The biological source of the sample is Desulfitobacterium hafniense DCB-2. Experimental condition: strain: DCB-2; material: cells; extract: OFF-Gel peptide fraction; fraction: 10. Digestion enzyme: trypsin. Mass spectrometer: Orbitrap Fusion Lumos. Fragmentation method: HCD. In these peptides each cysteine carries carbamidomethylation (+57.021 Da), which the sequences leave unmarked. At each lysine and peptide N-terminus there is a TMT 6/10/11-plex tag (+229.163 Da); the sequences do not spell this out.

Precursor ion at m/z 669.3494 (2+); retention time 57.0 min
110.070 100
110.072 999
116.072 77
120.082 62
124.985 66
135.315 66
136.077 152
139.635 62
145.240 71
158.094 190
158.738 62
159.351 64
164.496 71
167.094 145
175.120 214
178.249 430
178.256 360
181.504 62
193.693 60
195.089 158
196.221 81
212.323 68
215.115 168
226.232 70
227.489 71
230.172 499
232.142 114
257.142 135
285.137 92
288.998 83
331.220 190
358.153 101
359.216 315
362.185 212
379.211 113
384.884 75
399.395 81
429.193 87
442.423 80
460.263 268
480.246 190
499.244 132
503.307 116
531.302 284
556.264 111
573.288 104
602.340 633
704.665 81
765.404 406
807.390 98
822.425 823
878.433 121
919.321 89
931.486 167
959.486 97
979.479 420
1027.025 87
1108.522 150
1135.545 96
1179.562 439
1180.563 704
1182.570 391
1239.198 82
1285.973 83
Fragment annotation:
175.120 y1 +R
232.142 y2 +G
379.211 y3 +F
573.288 y5 +GH
807.390 y7 +AY
878.433 y8 +A
979.479 y9 +T
359.216 b1 +Q[Deamidated]
460.263 b2 +T
531.302 b3 +A
602.340 b4 +A
765.404 b5 +Y
822.425 b6 +G
959.486 b7 +H
480.246 b7++
158.094 y1-NH3
215.115 y2-NH3
362.185 y3-NH3
499.244 y4-NH3
556.264 y5-NH3
331.220 a1
503.307 a3
931.486 a7
167.094 int GH-CO
195.089 int GH
257.142 int HF-CO
285.137 int HF
358.153 int YGH
429.193 int AYGH
110.072 Imm-H
120.082 Imm-F
136.077 Imm-Y
230.172 cleaved tag
Peptide matches:
  Q[Deamidated]TAAYGHFGR - 0.99
Modified residues: deamidation on Q1
Precursor mass error: +8.6 ppm
Intensity explained: 64%
Protein match: S-adenosylmethionine synthase (metK, B8FSB9)
Organism: Desulfitobacterium hafniense
Measured neutral mass: 1336.684 Da
Stretches of unproven order: none